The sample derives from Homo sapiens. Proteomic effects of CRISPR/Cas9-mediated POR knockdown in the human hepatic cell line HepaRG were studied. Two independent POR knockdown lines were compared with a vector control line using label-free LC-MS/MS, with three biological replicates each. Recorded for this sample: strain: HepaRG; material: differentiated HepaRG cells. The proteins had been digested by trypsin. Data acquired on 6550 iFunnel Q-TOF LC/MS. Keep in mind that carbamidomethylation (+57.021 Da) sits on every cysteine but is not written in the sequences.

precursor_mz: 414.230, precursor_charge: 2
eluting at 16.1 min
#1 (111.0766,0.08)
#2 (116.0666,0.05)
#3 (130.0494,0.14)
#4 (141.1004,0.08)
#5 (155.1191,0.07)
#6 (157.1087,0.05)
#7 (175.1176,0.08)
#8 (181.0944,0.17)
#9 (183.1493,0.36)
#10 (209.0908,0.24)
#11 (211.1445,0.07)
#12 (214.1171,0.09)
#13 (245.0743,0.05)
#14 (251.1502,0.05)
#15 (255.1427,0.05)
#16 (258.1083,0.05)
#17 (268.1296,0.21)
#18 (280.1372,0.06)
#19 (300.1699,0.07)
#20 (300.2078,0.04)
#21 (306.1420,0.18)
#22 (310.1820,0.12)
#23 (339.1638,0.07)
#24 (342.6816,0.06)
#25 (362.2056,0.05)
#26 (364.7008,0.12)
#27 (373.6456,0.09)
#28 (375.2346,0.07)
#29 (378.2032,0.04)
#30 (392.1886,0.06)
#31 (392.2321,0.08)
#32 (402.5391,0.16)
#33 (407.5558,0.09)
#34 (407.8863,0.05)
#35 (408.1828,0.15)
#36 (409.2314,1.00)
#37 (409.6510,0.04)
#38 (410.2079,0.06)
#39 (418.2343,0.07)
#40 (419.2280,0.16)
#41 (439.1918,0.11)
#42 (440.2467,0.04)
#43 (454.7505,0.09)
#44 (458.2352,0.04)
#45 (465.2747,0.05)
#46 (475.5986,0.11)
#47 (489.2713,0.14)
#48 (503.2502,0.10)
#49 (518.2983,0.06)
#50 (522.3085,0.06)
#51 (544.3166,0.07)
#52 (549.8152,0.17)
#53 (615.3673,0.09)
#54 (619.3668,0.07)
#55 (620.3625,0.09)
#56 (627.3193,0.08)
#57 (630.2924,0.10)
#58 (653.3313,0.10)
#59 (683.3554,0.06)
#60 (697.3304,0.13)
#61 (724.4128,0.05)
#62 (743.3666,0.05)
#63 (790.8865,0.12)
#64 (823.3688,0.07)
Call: [Gln->pyro-Glu]-QPPLPHR
Reliability: probable
PTMs: cyclisation to pyroglutamate on the N-terminus | Molecular formula: C38H58N12O9 | Bond coverage: 4 of 6 | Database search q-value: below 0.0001 | Order not fixed by the main ion series: Q1-P2, P5-H6
Peak labels: y3 at 409.2314, b2 at 209.0908, b3 at 306.1420, a2 at 181.0944, b4 at 419.2280, y5^2+ at 310.1820, b6 at 653.3313, y1 at 175.1176, y5 at 619.3668, y4 at 522.3085, y1-18 at 157.1087